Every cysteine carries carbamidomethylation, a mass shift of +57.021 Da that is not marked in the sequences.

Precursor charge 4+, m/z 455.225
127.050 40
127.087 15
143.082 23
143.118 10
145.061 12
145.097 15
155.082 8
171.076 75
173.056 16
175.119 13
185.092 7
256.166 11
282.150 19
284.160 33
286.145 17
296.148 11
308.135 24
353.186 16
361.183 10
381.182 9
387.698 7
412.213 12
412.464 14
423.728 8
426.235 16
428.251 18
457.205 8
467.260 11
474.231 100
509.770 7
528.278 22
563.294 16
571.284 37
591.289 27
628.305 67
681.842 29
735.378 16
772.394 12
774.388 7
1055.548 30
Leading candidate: no peptide assigned
Precursor neutral mass: 1816.871 Da

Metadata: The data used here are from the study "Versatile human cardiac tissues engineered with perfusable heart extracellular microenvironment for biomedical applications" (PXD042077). Sample origin: Sus scrofa domesticus. The sample: material: decellularized heart extracellular matrix hydrogel. Protein digestion was performed with trypsin. Acquired on Q Exactive HF with HCD.